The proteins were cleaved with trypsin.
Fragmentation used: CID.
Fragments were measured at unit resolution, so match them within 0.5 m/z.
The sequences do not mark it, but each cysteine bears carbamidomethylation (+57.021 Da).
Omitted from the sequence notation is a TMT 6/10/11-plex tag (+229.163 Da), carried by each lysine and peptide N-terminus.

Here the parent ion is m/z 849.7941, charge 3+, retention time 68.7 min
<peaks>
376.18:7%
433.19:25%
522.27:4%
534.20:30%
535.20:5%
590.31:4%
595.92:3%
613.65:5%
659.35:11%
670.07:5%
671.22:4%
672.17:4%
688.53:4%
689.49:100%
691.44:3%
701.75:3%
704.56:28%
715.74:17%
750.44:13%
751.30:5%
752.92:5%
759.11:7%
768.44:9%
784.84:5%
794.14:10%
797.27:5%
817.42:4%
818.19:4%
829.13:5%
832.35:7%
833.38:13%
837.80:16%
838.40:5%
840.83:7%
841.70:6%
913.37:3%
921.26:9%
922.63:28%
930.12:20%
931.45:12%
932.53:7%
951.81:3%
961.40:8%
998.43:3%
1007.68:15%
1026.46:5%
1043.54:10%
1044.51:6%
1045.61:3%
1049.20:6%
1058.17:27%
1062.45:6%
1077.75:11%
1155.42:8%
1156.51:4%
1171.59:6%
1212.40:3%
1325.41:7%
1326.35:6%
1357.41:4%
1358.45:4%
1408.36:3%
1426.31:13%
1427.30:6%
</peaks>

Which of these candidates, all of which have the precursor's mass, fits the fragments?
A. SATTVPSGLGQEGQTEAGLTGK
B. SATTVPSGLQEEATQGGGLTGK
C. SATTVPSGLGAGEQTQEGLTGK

C, that is, SATTVPSGLGAGEQTQEGLTGK. Tally of matched b and y ions: 12 for A, 13 for B and 17 for C.

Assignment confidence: high, 99%
Peak annotations: y3 = 534.20 | b17 2+ = 922.63 | b20 2+ = 1058.17 | y2 = 433.19 | y17 2+ = 930.12 | y12-NH3 2+ or y12-H2O 2+ = 715.74 | y15 2+ = 837.80 | b19 2+ = 1007.68 | y6 = 833.38 | b9 = 1043.54 | b15 2+ = 794.14 | b6-H2O = 768.44 | y7 = 961.40 | y1 = 376.18 | y8 = 1062.45 | b11 = 1171.59 | y13 2+ = 752.92 | y3 M+1 = 535.20 | b15-H2O 2+ = 784.84 | b4 = 590.31 | y9 2+ = 595.92 | b19-H2O 2+ = 998.43